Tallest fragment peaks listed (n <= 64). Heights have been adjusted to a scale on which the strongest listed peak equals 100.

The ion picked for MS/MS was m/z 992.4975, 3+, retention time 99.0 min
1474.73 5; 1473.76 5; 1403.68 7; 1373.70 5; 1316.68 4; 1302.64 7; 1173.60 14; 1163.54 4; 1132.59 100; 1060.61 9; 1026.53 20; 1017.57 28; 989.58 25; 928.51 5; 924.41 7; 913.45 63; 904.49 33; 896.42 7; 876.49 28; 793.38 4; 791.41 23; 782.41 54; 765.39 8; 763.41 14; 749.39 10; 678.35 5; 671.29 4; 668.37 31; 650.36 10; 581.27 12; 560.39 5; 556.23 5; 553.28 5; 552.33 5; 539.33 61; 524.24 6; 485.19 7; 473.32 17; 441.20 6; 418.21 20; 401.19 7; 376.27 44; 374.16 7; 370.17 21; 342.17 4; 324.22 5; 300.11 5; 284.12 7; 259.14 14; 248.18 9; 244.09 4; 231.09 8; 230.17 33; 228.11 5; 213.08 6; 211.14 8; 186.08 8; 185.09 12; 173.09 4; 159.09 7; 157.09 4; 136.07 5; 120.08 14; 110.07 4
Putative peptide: FNRYPLIIDPSGQATEFIMNEYK[+229.1629]
Confidence: near certain, 99%
Also possible: none
Molecular formula: C134[13C]4H208N31[15N]O39S
Calculated mass: 2974.5102 Da
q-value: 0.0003
Protein match: Cytoplasmic dynein 1 heavy chain 1 (Dync1h1, Q9JHU4)
Taxon: Mus musculus
Measured neutral mass: 2974.471 Da
Order not shown by the fragments: F1-R3, P5-L6, P10-S11, Q13-A14
Fragment matches: 376.27 -> y1; 539.33 -> y2; 668.37 -> y3; 782.41 -> y4; 913.45 -> y5; 1026.53 -> y6; 1173.60 -> y7; 1302.64 -> y8; 1403.68 -> y9; 418.21 -> b3; 581.27 -> b4; 791.41 -> b6; 904.49 -> b7; 1017.57 -> b8; 1132.59 -> b9; 1316.68 -> b11; 1373.70 -> b12; 650.36 -> y3-H2O; 765.39 -> y4-NH3; 896.42 -> y5-NH3; 793.38 -> y11-NH3^2; 401.19 -> b3-NH3; 553.28 -> a4; 763.41 -> a6; 876.49 -> a7; 989.58 -> a8; 157.09 -> internal PS-CO; 173.09 -> internal AT; 185.09 -> internal PS; 186.08 -> internal GQ; 211.14 -> internal PL; 213.08 -> internal DP; 231.09 -> internal TE; 244.09 -> internal NE; 300.11 -> internal DPS; 324.22 -> internal PLI; 370.17 -> internal PSGQ; 441.20 -> internal PSGQA; 552.33 -> internal PLIID; 120.08 -> imm F; 136.07 -> imm Y; 230.17 -> intact tag

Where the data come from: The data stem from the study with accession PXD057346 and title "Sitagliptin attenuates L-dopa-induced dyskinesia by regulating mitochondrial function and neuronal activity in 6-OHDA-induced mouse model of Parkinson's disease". Sample source (organism): Mus musculus. Experimental condition: run type: fraction series; material: striatum; mixed conditions: vehicle + L-dopa and sitagliptin + L-dopa; fraction: fraction 05. Proteolysis: trypsin. Measured on Orbitrap Exploris 240 (HCD).